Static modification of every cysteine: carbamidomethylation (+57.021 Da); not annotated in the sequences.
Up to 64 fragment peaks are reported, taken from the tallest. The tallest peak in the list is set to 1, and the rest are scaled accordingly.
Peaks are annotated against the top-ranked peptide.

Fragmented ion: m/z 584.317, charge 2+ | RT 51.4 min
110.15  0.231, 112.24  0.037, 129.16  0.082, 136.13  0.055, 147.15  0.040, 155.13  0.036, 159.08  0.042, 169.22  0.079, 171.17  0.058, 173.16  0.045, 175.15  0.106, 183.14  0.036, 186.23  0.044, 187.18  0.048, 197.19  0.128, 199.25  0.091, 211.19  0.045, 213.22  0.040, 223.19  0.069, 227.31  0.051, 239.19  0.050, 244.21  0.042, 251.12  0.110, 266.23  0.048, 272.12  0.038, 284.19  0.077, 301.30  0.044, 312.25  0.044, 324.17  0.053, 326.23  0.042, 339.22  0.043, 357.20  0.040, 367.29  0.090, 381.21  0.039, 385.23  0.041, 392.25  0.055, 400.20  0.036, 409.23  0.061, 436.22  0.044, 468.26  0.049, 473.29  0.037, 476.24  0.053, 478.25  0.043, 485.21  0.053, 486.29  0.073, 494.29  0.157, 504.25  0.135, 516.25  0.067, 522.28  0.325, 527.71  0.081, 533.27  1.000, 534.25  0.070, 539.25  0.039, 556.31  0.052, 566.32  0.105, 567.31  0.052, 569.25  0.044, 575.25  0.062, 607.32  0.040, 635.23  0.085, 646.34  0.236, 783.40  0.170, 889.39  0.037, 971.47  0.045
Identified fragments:
175.15: y1
436.22: y4
533.27: y5
646.34: y6
783.40: y7
392.25: y7²⁺
971.47: y9
486.29: y9²⁺
197.19: b2
284.19: b3
385.23: b4
522.28: b5
635.23: b6
272.12: y3-NH3
516.25: y5-NH3
266.23: b3-H2O
367.29: b4-H2O
504.25: b5-H2O
169.22: a2
357.20: a4
494.29: a5
607.32: a6
110.15: imm. H
534.25: y5 iso1
Leading candidate: (+26.02)-LGSTHIPFGGR (prob. 75%)

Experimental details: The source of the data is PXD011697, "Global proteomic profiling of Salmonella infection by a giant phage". The sample material stems from Salmonella phage SPN3US. The sample: material: cells; medium: M9CA medium with glucose. Proteins were subjected to digestion with trypsin. Instrument = Orbitrap Fusion Lumos. Low-resolution MS/MS; allow 0.5 m/z on fragment masses.